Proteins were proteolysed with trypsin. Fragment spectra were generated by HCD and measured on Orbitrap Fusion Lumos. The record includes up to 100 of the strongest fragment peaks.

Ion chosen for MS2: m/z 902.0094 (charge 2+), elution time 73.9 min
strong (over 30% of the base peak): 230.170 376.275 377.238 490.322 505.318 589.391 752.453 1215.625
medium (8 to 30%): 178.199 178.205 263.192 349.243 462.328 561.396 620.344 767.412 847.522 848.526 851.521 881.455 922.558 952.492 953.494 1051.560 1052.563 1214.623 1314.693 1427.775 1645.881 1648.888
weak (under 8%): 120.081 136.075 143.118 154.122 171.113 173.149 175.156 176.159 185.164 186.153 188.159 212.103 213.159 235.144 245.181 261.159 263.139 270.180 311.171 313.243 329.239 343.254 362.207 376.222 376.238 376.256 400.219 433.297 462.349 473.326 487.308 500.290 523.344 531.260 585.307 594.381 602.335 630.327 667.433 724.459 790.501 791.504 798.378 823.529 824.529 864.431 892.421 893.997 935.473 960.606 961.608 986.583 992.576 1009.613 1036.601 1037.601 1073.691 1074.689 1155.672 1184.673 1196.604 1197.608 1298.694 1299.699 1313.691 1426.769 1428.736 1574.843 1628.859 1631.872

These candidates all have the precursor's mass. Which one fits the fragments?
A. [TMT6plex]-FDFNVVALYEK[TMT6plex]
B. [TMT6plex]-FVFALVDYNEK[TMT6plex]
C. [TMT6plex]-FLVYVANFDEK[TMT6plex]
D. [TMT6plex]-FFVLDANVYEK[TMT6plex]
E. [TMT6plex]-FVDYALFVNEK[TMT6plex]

Answer: C ([TMT6plex]-FLVYVANFDEK[TMT6plex]).

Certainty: 99%
Assigned peaks: 376.275 is y1 +K[TMT6plex], 505.318 is y2 +E, 620.344 is y3 +D, 767.412 is y4 +F, 881.455 is y5 +N, 952.492 is y6 +A, 1051.560 is y7 +V, 1214.623 is y8 +Y, 1313.691 is y9 +V, 1426.769 is y10 +L, 377.238 is b1 +[TMT6plex]-F, 490.322 is b2 +L, 589.391 is b3 +V, 752.453 is b4 +Y, 851.521 is b5 +V, 922.558 is b6 +A, 1036.601 is b7 +N, 1298.694 is b9 +FD, 487.308 is y2-H2O, 602.335 is y3-H2O, 864.431 is y5-NH3, 935.473 is y6-NH3, 1196.604 is y8-H2O, 1197.608 is y8-NH3, 349.243 is a1, 462.328 is a2, 561.396 is a3, 724.459 is a4, 823.529 is a5, 143.118 is int(VA-CO), 171.113 is int(VA), 185.164 is int(LV-CO), 213.159 is int(LV), 235.144 is int(VY-CO), 263.139 is int(VY), 362.207 is int(VYV), 376.222 is int(LVY), 120.081 is imm F, 136.075 is imm Y, 230.170 is cleaved tag, 953.494 is y6 isotope